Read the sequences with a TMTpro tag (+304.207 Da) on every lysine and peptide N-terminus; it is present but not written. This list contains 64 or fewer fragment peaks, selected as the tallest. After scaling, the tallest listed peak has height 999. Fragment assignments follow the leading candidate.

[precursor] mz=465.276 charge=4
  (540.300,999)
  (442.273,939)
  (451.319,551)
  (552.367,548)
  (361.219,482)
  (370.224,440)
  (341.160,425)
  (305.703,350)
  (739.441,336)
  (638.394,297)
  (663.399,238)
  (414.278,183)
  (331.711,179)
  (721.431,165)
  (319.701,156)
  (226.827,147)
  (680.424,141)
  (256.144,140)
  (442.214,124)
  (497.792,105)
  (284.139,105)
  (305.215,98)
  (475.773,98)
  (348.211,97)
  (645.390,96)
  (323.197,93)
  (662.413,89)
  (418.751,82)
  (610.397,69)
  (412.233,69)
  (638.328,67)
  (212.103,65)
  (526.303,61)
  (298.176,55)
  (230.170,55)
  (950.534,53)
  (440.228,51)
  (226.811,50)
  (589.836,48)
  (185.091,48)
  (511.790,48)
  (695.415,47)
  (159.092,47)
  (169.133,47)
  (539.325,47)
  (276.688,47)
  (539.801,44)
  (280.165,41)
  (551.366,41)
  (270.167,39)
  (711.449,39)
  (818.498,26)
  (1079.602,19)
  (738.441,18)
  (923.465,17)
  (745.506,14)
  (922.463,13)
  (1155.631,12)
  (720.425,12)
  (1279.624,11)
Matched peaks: imm. W = 159.092, int. PW-CO = 256.144, b2^2+ = 270.167, y2^2+ = 276.688, int. PVT-H2O = 280.165, int. PW = 284.139, int. PVT = 298.176, tag ion = 305.215, b3^2+ = 319.701, y3-H2O^2+ = 331.711, int. PWG = 341.160, b4-H2O^2+ = 361.219, b4^2+ = 370.224, a1 = 414.278, b5^2+ = 418.751, int. PWGV = 440.228, b1 = 442.273, y1 = 451.319, b6^2+ = 511.790, b2 = 539.325, b7^2+ = 540.300, y2 = 552.367, b8^2+ = 589.836, a3 = 610.397, int. PVTPWG = 638.328, b3 = 638.394, y3-H2O = 662.413, y3-NH3 = 663.399, y3 = 680.424, a4 = 711.449, b4-H2O = 721.431, b4 = 739.441, b7 = 1079.602
Sequence: HPVTPWGVQTK (almost certain)
Modified residues: only the fixed ones
Chemical formula: C74[13C]14H138N18[15N]4O21
Matched intensity: 80%
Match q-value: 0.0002
Stretches of unproven order: none

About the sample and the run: Protease for the digest: trypsin. Data were collected on Orbitrap Fusion Lumos.